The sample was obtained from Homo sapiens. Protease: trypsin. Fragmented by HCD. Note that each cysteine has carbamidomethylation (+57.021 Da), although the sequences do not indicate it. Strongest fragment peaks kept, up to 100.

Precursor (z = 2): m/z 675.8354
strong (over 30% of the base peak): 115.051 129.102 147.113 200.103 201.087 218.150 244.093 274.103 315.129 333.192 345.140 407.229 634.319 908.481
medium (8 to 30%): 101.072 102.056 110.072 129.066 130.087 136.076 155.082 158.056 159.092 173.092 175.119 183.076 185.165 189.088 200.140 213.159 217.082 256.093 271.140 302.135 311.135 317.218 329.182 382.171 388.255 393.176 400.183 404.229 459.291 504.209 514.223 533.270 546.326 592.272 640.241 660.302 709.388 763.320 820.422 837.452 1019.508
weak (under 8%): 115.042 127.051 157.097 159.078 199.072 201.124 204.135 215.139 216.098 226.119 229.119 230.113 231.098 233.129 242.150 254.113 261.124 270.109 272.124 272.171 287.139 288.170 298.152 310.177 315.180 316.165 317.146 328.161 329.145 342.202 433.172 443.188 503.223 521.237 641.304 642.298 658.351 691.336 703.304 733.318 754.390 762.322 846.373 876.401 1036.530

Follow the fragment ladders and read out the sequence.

The precursor has m/z 675.8354 and charge 2+, which gives a neutral mass of 1349.656 Da.

y ions: C-terminus first, starting mass water plus a proton (19.018):
y1 147.113: +128.095 = K
y2 218.150: +71.037 = A
y3 317.218: +99.068 = V
y4 388.255: +71.037 = A
y5 459.291: +71.036 = A
y6 546.326: +87.035 = S
y7 709.388: +163.062 = Y
y8 837.452: +128.064 = Q
y9 908.481: +71.029 = A
Final y -> MH+: 442.18 = a gap that this step does not resolve

Start at 1.007 (a proton) and follow the b series from the N-terminus:
b ion 115.051: +114.044 = a gap consistent with N, or G + G
b ion 244.093: +129.042 = E
b ion 315.129: +71.036 = A
b ion 443.188: +128.059 = Q
b ion 514.223: +71.035 = A

Putting the steps together: <114.044>EAQAQYSAAVAK. This is not a full sequence.

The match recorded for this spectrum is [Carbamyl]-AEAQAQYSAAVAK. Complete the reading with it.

114.044 Da is [Carbamyl]-A, whose residues add up to 114.043.
Its calculated mass is 1349.658 Da, and the precursor gives 1349.656.

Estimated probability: 99%
Peaks accounted for: 147.113 = y1; 218.150 = y2; 317.218 = y3; 388.255 = y4; 459.291 = y5; 546.326 = y6; 709.388 = y7; 837.452 = y8; 908.481 = y9; 115.051 = b1; 244.093 = b2; 315.129 = b3; 443.188 = b4; 514.223 = b5; 129.102 = y1-H2O; 130.087 = y1-NH3; 200.140 = y2-H2O; 201.124 = y2-NH3; 820.422 = y8-NH3; 1019.508 = y10-NH3; 216.098 = a2; 230.113 = int. SAA; 242.150 = int. AAV; 271.140 = int. AQA; 311.135 = int. EAQ-H2O; 328.161 = int. QAQ; 329.145 = int. EAQ; 329.182 = int. SAAV; 393.176 = int. YSAA; 400.183 = int. EAQA; 101.072 = imm(Q); 102.056 = imm(E); 136.076 = imm(Y)